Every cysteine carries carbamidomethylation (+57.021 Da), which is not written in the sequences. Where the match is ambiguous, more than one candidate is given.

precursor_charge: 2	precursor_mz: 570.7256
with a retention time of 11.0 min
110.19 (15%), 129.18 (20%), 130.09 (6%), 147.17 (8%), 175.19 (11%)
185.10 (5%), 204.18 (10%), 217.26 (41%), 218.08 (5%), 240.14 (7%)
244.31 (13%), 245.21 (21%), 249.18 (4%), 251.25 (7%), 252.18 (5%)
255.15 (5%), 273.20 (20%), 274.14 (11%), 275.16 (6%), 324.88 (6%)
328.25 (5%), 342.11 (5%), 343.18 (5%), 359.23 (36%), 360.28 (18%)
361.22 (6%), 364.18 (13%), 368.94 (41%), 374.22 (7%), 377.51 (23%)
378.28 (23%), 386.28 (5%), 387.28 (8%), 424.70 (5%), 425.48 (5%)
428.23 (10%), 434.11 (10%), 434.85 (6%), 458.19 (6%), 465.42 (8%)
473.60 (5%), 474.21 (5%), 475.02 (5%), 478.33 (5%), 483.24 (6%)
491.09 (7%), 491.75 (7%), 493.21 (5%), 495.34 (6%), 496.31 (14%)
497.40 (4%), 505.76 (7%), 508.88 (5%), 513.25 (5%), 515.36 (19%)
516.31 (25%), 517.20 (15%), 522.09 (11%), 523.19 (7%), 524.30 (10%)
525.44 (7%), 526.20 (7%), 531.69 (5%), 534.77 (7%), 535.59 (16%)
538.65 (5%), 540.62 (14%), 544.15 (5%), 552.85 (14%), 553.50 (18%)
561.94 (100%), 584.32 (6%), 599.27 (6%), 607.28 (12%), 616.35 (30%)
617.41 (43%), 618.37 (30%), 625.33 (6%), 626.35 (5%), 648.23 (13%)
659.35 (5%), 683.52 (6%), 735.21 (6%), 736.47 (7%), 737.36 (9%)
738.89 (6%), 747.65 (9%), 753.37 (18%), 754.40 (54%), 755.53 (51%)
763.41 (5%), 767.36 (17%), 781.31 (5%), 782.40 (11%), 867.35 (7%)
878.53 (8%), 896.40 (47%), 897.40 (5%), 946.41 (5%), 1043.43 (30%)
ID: PFECDQCGK, low or PFECNECGK, very low or PFECQDCGK, very low
Another sequence also explains some of the peaks.
Precursor neutral mass: 1139.437 Da
Peak identities for the leading candidate:
- 129.18: y1-H2O
- 147.17: y1
- 204.18: y2
- 217.26: a2
- 245.21: b2
- 364.18: y3
- 374.22: b3
- 516.31: b4-H2O
- 561.94: precursor-H2O++
- 607.28: y5
- 767.36: y6
- 896.40: y7
- 897.40: y7 isotope
- 1043.43: y8

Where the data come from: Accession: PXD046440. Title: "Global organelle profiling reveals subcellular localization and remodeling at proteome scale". Species listed for the study: Homo sapiens and Human coronavirus OC43. Recorded for this sample: strain: HEK293; material: cells. Digestion was done with trypsin. Fragmentation was carried out by HCD, with Orbitrap Fusion Lumos as the instrument. Low-resolution MS/MS; allow 0.5 m/z on fragment masses.